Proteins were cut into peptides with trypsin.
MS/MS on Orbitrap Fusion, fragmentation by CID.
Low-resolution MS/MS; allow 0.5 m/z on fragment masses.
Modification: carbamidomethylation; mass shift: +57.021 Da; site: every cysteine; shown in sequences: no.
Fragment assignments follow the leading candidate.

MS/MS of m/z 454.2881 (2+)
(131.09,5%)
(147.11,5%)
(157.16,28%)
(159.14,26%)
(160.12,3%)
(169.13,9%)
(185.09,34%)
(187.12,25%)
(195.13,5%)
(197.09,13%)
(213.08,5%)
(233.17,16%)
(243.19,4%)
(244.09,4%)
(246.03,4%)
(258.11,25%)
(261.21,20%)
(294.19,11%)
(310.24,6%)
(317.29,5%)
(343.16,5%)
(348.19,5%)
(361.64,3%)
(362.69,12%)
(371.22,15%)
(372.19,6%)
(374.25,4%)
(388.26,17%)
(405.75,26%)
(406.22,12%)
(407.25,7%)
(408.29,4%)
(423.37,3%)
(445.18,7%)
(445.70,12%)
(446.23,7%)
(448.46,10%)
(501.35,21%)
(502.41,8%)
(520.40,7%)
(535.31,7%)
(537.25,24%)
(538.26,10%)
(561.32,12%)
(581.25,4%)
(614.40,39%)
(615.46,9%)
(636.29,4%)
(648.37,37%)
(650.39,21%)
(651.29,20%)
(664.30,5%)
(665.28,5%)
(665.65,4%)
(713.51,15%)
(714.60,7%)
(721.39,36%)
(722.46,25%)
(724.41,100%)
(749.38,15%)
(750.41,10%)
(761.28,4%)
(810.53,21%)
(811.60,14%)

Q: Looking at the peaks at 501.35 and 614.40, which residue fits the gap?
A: Observed difference: 113.05. Matching residue: leucine or isoleucine (L/I). Residue mass: 113.08.

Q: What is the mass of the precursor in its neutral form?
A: Neutral mass: 906.562 Da; formula: (m/z − 1.00728) × 2.

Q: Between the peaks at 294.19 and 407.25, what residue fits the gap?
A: The match is leucine or isoleucine (L/I): gap 113.06, residue mass 113.08.

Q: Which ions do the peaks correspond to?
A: y(3) +AAR = 317.29 | y(4) +A = 388.26 | y(5) +L = 501.35 | y(6) +I = 614.40 | y(7) +V = 713.51 | y(8) +P = 810.53 | y(8)(2+) = 405.75 | b(2) +PP = 195.13 | b(3) +V = 294.19 | b(4) +I = 407.25 | b(5) +L = 520.40 | y(1)-H2O = 157.16 | y(4)-NH3 = 371.22 | y(6) M+1 = 615.46 | y(7) M+1 = 714.60 | y(8) M+1 = 811.60

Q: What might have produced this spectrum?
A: PPVILAAAR
Confidence: secure, 99%